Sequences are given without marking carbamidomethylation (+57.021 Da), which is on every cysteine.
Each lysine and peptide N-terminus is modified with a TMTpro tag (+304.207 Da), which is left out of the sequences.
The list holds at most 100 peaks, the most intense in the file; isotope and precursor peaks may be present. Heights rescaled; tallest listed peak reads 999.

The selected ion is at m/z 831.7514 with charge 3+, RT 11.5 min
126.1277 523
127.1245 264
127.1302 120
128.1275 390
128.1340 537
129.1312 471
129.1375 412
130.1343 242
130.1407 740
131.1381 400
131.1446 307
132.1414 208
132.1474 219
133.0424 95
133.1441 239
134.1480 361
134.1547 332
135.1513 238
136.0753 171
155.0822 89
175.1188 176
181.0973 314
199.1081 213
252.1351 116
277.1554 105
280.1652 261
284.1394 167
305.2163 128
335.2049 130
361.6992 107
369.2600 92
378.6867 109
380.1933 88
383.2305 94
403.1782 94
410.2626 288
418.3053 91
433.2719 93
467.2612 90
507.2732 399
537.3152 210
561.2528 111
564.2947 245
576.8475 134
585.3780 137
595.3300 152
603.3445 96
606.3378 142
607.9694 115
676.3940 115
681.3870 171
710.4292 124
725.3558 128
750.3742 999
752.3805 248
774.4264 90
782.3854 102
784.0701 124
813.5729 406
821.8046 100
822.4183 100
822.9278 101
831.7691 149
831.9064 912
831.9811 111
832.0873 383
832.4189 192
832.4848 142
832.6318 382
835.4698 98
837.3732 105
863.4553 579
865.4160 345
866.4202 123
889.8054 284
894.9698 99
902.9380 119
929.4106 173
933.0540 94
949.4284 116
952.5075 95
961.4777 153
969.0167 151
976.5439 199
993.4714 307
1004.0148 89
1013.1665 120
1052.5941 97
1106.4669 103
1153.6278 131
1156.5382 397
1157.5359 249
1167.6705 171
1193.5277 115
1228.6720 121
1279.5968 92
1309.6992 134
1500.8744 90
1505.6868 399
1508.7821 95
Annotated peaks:
- 175.1188: y1 +R
- 725.3558: y6
- 929.4106: y8 +GM(ox)
- 507.2732: b2 +SN(deam)
- 564.2947: b3 +G
- 750.3742: b4 +W
- 863.4553: b5 +I
- 976.5439: b6 +L
- 865.4160: y8-CH4SO
- 993.4714: y9-CH4SO
- 1156.5382: y10-CH4SO
- 136.0753: immonium Y
- 305.2163: intact tag
- 126.1277: reporter
- 127.1245: reporter
- 127.1302: reporter
- 128.1275: reporter
- 128.1340: reporter
- 129.1312: reporter
- 129.1375: reporter
- 130.1343: reporter
- 130.1407: reporter
- 131.1381: reporter
- 131.1446: reporter
- 132.1414: reporter
- 132.1474: reporter
- 133.1441: reporter
- 134.1480: reporter
- 134.1547: reporter
- 135.1513: reporter
- 866.4202: y8-CH4SO iso1
- 1157.5359: y10-CH4SO iso1
Top hit: SN(deam)GWILPTVYQGM(ox)YNATTR
How sure: likely
Precursor neutral mass: 2492.232 Da

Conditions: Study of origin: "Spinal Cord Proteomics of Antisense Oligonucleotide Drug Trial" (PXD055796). Taxon: Homo sapiens. Experimental condition: run type: fraction series; material: spinal cord tissue; extract: high-pH reversed-phase peptide fraction; fraction: 06. Cleavage enzyme: trypsin. MS instrument: Orbitrap Astral | fragmentation: HCD.